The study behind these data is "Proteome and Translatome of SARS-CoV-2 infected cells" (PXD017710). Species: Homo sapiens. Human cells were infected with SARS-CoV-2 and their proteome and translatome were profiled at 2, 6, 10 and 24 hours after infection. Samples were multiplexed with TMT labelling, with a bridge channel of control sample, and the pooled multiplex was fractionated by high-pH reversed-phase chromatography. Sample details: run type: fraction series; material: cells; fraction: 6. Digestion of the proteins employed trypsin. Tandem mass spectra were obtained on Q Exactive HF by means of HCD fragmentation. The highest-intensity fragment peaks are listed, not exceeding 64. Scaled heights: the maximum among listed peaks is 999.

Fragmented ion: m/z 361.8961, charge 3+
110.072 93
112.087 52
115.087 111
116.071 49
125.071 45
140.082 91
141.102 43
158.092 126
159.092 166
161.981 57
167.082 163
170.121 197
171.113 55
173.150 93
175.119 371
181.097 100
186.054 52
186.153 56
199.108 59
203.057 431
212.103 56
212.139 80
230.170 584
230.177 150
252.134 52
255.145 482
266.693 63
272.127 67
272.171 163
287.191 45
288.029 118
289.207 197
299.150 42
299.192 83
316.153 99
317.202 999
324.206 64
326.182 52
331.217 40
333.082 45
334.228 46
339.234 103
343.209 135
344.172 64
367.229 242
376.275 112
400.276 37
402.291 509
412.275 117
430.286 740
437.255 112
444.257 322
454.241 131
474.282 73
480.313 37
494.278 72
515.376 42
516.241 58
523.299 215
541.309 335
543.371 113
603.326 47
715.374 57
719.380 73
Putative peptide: (+229.16)-SILPTAPR, probability 99%
Mods: a TMT 6/10/11-plex tag on the N-terminus
Theoretical neutral mass: 1082.6651 Da
Precursor error: +1.3 ppm
Intensity explained: 60%
Bonds covered: 7 of 7
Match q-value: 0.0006
Source protein: Eukaryotic translation initiation factor 4B (EIF4B, P23588)
Position in protein: 71-78
Protein's organism: Homo sapiens
Observed mass: 1082.666 Da
Peak annotations: immonium R-NH3 at 112.087; y1-NH3 at 158.092; internal PT-CO at 171.113; y1 at 175.119; internal PT-H2O at 181.097; internal PT at 199.108; cleaved tag at 230.170; y2-NH3 at 255.145; y2 at 272.171; a1 at 289.207; b1 at 317.202; y3-NH3 at 326.182; y3 at 343.209; a2 at 402.291; b2-H2O at 412.275; b2 at 430.286; y4 at 444.257; a3 at 515.376; y5-H2O at 523.299; y5 at 541.309; b3 at 543.371